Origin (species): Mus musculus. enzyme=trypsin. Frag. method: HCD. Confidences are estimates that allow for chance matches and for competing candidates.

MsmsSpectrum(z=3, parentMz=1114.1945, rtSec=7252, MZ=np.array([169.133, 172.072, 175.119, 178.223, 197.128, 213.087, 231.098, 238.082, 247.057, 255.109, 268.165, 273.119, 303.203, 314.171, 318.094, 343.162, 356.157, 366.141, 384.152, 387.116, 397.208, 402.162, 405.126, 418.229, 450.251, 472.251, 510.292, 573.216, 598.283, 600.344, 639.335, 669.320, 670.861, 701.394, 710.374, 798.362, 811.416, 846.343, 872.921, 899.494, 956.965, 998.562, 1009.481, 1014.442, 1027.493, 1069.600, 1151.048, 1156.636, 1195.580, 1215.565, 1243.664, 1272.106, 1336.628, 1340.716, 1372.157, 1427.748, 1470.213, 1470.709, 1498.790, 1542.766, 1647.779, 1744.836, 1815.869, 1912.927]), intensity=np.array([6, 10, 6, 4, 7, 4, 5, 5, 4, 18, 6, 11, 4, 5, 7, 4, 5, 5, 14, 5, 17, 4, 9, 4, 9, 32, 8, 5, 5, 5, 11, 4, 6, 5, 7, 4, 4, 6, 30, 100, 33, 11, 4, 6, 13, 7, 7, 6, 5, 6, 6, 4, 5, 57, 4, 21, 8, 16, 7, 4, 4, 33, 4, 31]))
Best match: GNTEPVAELEATTDPAPC[+45.9877]ASPSSAVPTTKPAER
Match confidence: 99%
Not ruled out: -
Molecular formula: C139H226N38O53S2
Explained intensity: 89%
Bonds covered: 24 of 32
Organism: Mus musculus
Observed mass: 3339.562 Da
Residues the ladder does not order: G1-N2, P5-V6, A11-D14, P26-T27, P30-E32
Marked peaks:
175.12 → y1
472.25 → y4
600.34 → y5
701.39 → y6
899.49 → y8
450.25 → y8(2+)
998.56 → y9
1069.60 → y10
1156.64 → y11
1243.66 → y12
1340.72 → y13
670.86 → y13(2+)
1427.75 → y14
1498.79 → y15
1647.78 → y16
1744.84 → y17
872.92 → y17(2+)
1815.87 → y18
1912.93 → y19
956.97 → y19(2+)
1151.05 → y23(2+)
1215.57 → y24(2+)
1272.11 → y25(2+)
1336.63 → y26(2+)
1372.16 → y27(2+)
1470.21 → y29(2+)
172.07 → b2
273.12 → b3
402.16 → b4
598.28 → b6
669.32 → b7
798.36 → b8
255.11 → b3-18
384.15 → b4-18
169.13 → PV-28 internal
197.13 → PV internal
213.09 → DP internal
231.10 → TE internal
247.06 → PC[+45.9877] internal
268.17 → PVA internal
314.17 → AEL internal
318.09 → APC[+45.9877] internal
343.16 → ASPS internal
397.21 → EPVA internal
405.13 → PC[+45.9877]AS internal
510.29 → PVAEL internal
573.22 → PAPC[+45.9877]AS internal
639.34 → PVAELE internal
1470.71 → y29(2+) isotope